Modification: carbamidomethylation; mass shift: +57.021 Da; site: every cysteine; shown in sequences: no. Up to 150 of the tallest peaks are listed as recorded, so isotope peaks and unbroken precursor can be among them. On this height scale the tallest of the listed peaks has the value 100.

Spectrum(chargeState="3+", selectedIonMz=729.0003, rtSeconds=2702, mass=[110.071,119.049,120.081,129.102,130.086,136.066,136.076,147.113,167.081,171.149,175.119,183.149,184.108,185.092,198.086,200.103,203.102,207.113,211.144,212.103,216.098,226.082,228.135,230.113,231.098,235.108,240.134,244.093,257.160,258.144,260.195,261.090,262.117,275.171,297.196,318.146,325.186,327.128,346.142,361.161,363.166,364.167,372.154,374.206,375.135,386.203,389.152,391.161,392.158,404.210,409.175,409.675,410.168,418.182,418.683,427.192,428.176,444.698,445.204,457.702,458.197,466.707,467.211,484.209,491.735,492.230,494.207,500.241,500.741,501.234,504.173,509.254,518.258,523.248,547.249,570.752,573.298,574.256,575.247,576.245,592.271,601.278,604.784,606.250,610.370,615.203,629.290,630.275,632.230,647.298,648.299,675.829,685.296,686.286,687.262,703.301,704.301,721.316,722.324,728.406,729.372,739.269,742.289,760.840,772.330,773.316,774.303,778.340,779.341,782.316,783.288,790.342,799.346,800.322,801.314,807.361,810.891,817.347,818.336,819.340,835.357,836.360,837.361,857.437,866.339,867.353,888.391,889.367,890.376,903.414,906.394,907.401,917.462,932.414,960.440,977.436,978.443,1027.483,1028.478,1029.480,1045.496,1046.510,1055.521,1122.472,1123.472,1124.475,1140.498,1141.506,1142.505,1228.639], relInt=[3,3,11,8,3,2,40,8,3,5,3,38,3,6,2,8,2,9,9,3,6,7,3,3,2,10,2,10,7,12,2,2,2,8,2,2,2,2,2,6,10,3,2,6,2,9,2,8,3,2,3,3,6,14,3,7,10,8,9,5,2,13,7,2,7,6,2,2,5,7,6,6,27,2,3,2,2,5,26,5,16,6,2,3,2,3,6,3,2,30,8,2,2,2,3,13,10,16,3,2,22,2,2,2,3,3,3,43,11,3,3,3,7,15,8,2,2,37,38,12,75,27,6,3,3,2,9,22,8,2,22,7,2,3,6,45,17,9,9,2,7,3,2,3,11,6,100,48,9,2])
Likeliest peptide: QTTNFENPIYAQMENEQK
Probability correct: 0.99
Modified residues: none | Elemental formula: C93H141N25O34S | Theoretical neutral mass: 2183.9793 Da | Share of listed intensity explained: 79% | Backbone bonds with an ion: 15 of 17 | Protein match: Low-density lipoprotein receptor-related protein 2 (LRP2, P98164) | Neutral mass: 2183.979 Da | Residues whose order the peaks leave open: Q1-T2, T3-N4
Interpreted peaks: 1140.50 (y9), 835.36 (b7), 1141.51 (y9 13C), 977.44 (y8), 778.34 (y6), 136.08 (imm(Y)), 183.15 (int PI-CO), 818.34 (b7-NH3), 817.35 (b7-H2O), 647.30 (y5), 836.36 (b7 13C), 518.26 (y4), 575.25 (b5-NH3), 889.37 (y7-NH3), 906.39 (y7), 978.44 (y8 13C), 721.32 (b6), 592.27 (b5), 703.30 (b6-H2O), 258.14 (y2-NH3), 819.34 (b7-NH3 13C), 1123.47 (y9-NH3), 779.34 (y6 13C), 120.08 (imm(F)), 704.30 (b6-H2O 13C), 428.18 (b4-NH3), 244.09 (int EN), 235.11 (int YA), 363.17 (int TNF), 1027.48 (b9-H2O), 445.20 (b4), 888.39 (y7-H2O), 1028.48 (b9-H2O 13C), 386.20 (y3-H2O), 207.11 (int YA-CO), 1142.51 (y9 13C2), 211.14 (int PI), 444.70 (y7-H2O 2+), 147.11 (y1), 648.30 (y5 13C), 129.10 (y1-H2O), 200.10 (int AQ), 890.38 (y7-NH3 13C), 275.17 (y2), 391.16 (int NFE), 427.19 (b4-H2O), 501.23 (y4-NH3), 1045.50 (b9), 226.08 (int EN-H2O), 907.40 (y7 13C), 257.16 (y2-H2O), 504.17 (int MENE), 837.36 (b7 13C2), 1124.48 (y9-NH3 13C), 629.29 (y5-H2O), 216.10 (int TN), 374.21 (int PIY), 185.09 (int TT-H2O), 574.26 (b5-H2O), 364.17 (int TNF 13C), 932.41 (b8), 130.09 (y1-NH3), 230.11 (b2), 212.10 (b2-H2O), 722.32 (b6 13C), 630.28 (y5-NH3), 807.36 (a7), 500.24 (y4-H2O), 375.14 (int MEN), 1029.48 (b9-H2O 13C2), 570.75 (y9 2+), 325.19 (int NPI), 372.15 (int NEQ), 261.09 (int ME), 404.21 (y3), 262.12 (int NF), 203.10 (int TT), 494.21 (int YAQM), 198.09 (int TN-H2O)

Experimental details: The sample analysed here came from Homo sapiens. enzyme=trypsin. Which fragmentation method? HCD.